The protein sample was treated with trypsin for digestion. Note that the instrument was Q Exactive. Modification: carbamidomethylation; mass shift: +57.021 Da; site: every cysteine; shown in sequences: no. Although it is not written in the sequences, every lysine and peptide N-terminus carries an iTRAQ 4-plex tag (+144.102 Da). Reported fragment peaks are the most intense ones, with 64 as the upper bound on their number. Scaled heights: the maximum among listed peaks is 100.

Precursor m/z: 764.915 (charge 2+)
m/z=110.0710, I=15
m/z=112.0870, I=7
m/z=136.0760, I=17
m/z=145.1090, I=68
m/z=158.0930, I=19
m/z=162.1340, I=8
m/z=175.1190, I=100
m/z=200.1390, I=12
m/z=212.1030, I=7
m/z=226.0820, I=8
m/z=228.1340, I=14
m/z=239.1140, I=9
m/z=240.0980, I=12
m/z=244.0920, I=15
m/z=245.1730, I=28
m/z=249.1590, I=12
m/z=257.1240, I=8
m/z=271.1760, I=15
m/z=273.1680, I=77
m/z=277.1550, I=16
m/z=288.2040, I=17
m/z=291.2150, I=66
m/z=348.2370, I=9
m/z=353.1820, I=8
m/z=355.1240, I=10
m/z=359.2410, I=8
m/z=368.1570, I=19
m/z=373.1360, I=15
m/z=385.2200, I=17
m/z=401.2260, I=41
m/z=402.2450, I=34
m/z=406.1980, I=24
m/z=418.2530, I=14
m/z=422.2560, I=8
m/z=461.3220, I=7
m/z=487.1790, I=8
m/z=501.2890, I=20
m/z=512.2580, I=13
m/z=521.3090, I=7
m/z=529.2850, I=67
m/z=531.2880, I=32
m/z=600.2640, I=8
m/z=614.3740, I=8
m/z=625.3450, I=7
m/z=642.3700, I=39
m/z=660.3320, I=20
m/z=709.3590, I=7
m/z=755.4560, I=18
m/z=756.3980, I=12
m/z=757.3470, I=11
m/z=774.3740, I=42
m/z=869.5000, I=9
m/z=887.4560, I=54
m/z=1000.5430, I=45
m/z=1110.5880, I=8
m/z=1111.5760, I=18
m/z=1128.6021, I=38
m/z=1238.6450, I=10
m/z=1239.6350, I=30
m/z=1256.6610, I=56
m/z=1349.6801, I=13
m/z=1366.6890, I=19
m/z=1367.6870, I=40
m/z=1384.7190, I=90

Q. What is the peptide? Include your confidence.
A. QQQLLNEENLR
Confidence: very strong, 99%

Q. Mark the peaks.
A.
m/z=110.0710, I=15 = ?
m/z=112.0870, I=7 = immonium R-17
m/z=136.0760, I=17 = ?
m/z=145.1090, I=68 = intact tag
m/z=158.0930, I=19 = y1-17
m/z=162.1340, I=8 = ?
m/z=175.1190, I=100 = y1
m/z=200.1390, I=12 = LN-28 internal
m/z=212.1030, I=7 = ?
m/z=226.0820, I=8 = NE-18 internal
m/z=228.1340, I=14 = LN internal
m/z=239.1140, I=9 = ?
m/z=240.0980, I=12 = ?
m/z=244.0920, I=15 = NE internal
m/z=245.1730, I=28 = a1
m/z=249.1590, I=12 = ?
m/z=257.1240, I=8 = QQ internal
m/z=271.1760, I=15 = y2-17
m/z=273.1680, I=77 = b1
m/z=277.1550, I=16 = ?
m/z=288.2040, I=17 = y2
m/z=291.2150, I=66 = ?
m/z=348.2370, I=9 = ?
m/z=353.1820, I=8 = ?
m/z=355.1240, I=10 = NEE-18 internal
m/z=359.2410, I=8 = ?
m/z=368.1570, I=19 = ?
m/z=373.1360, I=15 = NEE internal
m/z=385.2200, I=17 = y3-17
m/z=401.2260, I=41 = b2
m/z=402.2450, I=34 = y3
m/z=406.1980, I=24 = ?
m/z=418.2530, I=14 = ?
m/z=422.2560, I=8 = ?
m/z=461.3220, I=7 = ?
m/z=487.1790, I=8 = NEEN internal
m/z=501.2890, I=20 = a3
m/z=512.2580, I=13 = b3-17
m/z=521.3090, I=7 = ?
m/z=529.2850, I=67 = b3
m/z=531.2880, I=32 = y4
m/z=600.2640, I=8 = ?
m/z=614.3740, I=8 = a4
m/z=625.3450, I=7 = b4-17
m/z=642.3700, I=39 = b4
m/z=660.3320, I=20 = y5
m/z=709.3590, I=7 = ?
m/z=755.4560, I=18 = b5
m/z=756.3980, I=12 = precursor-17(2+)
m/z=757.3470, I=11 = y6-17
m/z=774.3740, I=42 = y6
m/z=869.5000, I=9 = b6
m/z=887.4560, I=54 = y7
m/z=1000.5430, I=45 = y8
m/z=1110.5880, I=8 = y9-18
m/z=1111.5760, I=18 = y9-17
m/z=1128.6021, I=38 = y9
m/z=1238.6450, I=10 = y10-18
m/z=1239.6350, I=30 = y10-17
m/z=1256.6610, I=56 = y10
m/z=1349.6801, I=13 = ?
m/z=1366.6890, I=19 = ?
m/z=1367.6870, I=40 = ?
m/z=1384.7190, I=90 = ?

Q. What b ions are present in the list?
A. b1, b2, b3, b4, b5 and b6.

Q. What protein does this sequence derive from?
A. ATPase family AAA domain-containing protein 3A (Atad3a, Q925I1), residues 146 to 156.